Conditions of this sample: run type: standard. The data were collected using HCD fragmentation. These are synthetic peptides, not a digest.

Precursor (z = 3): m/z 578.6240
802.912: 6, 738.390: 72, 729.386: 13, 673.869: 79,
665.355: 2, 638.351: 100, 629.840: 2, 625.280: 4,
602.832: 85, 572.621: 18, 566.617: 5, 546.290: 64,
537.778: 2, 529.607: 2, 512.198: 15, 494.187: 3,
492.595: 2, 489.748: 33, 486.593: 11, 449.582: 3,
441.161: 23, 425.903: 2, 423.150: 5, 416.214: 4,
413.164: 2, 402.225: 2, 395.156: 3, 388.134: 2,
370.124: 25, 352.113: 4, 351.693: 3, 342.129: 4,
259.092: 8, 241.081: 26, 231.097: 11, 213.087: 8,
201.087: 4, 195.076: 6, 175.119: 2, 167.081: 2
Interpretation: EEEAALLFERAHYR (confident, 99%)
Molecular formula: C77H116N22O24
Monoisotopic mass: 1732.8533 Da
Intensity explained: 91%
Cleavages seen: 10 of 13
Observed mass: 1732.850 Da
Order not shown by the fragments: R10-Y13
Annotated peaks: 175.119 -> y1+; 201.087 -> internal EA; 231.097 -> a2+; 241.081 -> b2-H2O+; 259.092 -> b2+; 351.693 -> y5++; 370.124 -> b3-H2O+; 388.134 -> b3+; 416.214 -> y6++; 441.161 -> b4-H2O+; 449.582 -> y11+++; 489.748 -> y7++; 492.595 -> y12+++; 512.198 -> b5-H2O+; 537.778 -> y8-NH3++; 546.290 -> y8++; 572.621 -> precursor-H2O+++; 602.832 -> y9++; 625.280 -> b6-H2O+; 629.840 -> y10-NH3++; 638.351 -> y10++; 665.355 -> y11-NH3++; 673.869 -> y11++; 729.386 -> y12-H2O++; 738.390 -> y12++; 802.912 -> y13++